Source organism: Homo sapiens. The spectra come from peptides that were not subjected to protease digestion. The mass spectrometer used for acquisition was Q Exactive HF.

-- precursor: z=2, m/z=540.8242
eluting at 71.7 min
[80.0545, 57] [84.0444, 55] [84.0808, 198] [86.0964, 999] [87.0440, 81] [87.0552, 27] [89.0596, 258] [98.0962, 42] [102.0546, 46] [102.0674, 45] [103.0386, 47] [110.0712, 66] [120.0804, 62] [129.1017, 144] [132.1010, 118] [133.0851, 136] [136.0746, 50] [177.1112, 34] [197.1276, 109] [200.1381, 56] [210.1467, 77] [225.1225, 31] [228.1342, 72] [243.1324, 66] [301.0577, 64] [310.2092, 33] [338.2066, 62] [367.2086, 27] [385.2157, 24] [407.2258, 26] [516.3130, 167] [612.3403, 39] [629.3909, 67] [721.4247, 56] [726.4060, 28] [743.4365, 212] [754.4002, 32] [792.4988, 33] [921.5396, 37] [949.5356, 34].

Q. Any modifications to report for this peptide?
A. Yes, the peptide carries cyclisation to pyroglutamate on the N-terminus.

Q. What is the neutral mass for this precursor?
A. 1079.634 Da, where the mass equals 2 times (m/z − 1.00728).

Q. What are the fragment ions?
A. a1 (84.04); imm. L/I (86.10); imm. N (87.06); imm. E (102.05); y1 (132.10); a2 (197.13); internal IN-CO (200.14); b2 (225.12); internal IN (228.13); y2-H2O (243.13); a3 (310.21); b3 (338.21); internal RVE-H2O (367.21); internal RVE (385.22); y4 (516.31); y5 (629.39); b6 (721.42); y6-NH3 (726.41); y6 (743.44); a8 (921.54); b8 (949.54)

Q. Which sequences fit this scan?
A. (pyro)-QLINIRVEL, confident, 99%

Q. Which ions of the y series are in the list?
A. y1, y4, y5 and y6.

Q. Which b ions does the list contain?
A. b2, b3, b6 and b8.

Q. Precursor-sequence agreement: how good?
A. Since the calculated m/z is 540.8242, the error works out to 0.0 ppm.

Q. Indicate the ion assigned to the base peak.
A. m/z 86.0964: imm. L/I, the immonium ion of leucine or isoleucine.